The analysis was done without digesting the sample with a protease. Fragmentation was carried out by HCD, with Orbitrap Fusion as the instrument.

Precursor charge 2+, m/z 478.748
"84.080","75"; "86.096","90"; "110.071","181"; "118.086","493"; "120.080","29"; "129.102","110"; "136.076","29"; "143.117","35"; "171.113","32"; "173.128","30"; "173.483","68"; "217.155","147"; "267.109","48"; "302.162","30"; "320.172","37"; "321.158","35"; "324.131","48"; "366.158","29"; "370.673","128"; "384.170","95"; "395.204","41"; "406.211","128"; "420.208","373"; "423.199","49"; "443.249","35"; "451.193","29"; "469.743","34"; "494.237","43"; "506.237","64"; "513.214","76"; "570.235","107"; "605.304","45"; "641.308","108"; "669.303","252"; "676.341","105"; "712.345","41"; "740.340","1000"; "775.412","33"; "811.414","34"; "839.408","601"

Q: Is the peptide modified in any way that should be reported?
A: Yes, the peptide bears oxidation on M1.

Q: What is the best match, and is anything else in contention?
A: M[Oxidation]VHEGVAVV, near certain

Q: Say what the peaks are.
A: b7 = 740.340, b8 = 839.408, y1 = 118.086, b8^2+ = 420.208, b6 = 669.303, immonium H = 110.071, y2 = 217.155, b7^2+ = 370.673, a6 = 641.308, b5 = 570.235, b7-64 = 676.341, b3 = 384.170, b4 = 513.214, b5-64 = 506.237, int VHEG = 423.199, int HE = 267.109, int HEG = 324.131, b6-64 = 605.304, a7 = 712.345, b3-64 = 320.172, int VA-28 = 143.117, a8 = 811.414, p-18^2+ = 469.743, b8-64 = 775.412, int VA = 171.113, b3-18 = 366.158

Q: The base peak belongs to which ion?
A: m/z 740.340 represents b7, namely the first 7 residues (MVHEGVA), charge 1+.

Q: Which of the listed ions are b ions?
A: b3, b4, b5, b6, b7 and b8.